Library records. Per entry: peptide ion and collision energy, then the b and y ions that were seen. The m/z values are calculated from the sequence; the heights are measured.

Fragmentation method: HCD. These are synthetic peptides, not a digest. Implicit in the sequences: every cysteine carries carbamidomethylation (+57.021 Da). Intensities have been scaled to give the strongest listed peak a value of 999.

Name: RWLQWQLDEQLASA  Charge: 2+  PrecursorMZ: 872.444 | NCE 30
177.087(500) y2
248.124(130) y3
343.188(190) b2
361.208(70) y4
456.272(420) b3
489.267(40) y5
506.280(210) b7(2+)
563.793(260) b8(2+)
584.330(999) b4
628.315(579) b9(2+)
692.344(579) b10(2+)
748.886(739) b11(2+)
770.410(629) b5
784.404(90) b12(2+)
827.920(40) b13(2+)
898.468(949) b6
1011.552(849) b7
1126.579(659) b8
1255.622(569) b9
1383.680(959) b10
1496.765(230) b11
1567.802(110) b12

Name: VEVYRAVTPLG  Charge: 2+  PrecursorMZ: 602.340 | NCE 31
189.123(80) y2
229.118(460) b2
286.176(799) y3
328.187(40) b3
359.698(40) b6(2+)
387.224(160) y4
409.232(40) b7(2+)
459.756(70) b8(2+)
508.282(110) b9(2+)
647.351(60) b5
713.430(40) y7
718.388(100) b6
817.457(290) b7
876.494(180) y8
918.504(999) b8
975.562(380) y9
1104.605(70) y10

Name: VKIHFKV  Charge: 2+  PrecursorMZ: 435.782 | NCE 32
118.086(230) y1
228.171(440) b2
246.181(430) y2
265.658(60) y4(2+)
322.200(40) y5(2+)
341.255(200) b3
377.242(240) b6(2+)
386.247(749) y6(2+)
393.250(679) y3
478.314(230) b4
530.309(809) y4
625.382(220) b5
643.393(999) y5
753.477(110) b6
771.488(819) y6

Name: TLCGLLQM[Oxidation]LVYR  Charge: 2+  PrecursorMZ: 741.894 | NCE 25
175.119(120) y1
215.139(180) b2
338.182(280) y2
375.170(110) b3
432.191(70) b4
437.251(140) y3
545.275(110) b5
550.335(90) y4
634.828(999) y10(2+)
658.359(60) b6
691.370(60) y11(2+)
697.370(150) y5
786.418(30) b7
825.429(460) y6
933.453(40) b8
938.513(519) y7
1046.537(40) b9
1051.597(90) y8
1108.618(460) y9
1145.606(50) b10
1268.649(360) y10
1308.669(10) b11

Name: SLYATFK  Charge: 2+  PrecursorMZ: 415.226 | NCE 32
147.113(370) y1
201.123(370) b2
294.181(779) y2
315.168(20) y5(2+)
364.187(20) b3
395.229(599) y3
466.266(500) y4
629.329(999) y5
742.413(30) y6

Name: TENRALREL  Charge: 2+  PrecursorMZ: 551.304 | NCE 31
132.102(30) y1
231.098(110) b2
417.246(70) y3
421.236(220) b7(2+)
436.259(999) y7(2+)
485.757(150) b8(2+)
500.780(50) y8(2+)
501.242(70) b4
572.279(30) b5
601.367(140) y5
685.363(90) b6

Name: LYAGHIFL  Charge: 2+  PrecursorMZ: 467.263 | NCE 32
132.102(260) y1
271.640(30) b5(2+)
277.155(280) b2
279.170(210) y2
328.182(30) b6(2+)
392.254(30) y3
529.313(140) y4
542.272(999) b5
586.335(140) y5
655.356(130) b6
657.372(539) y6
802.425(110) b7
820.435(260) y7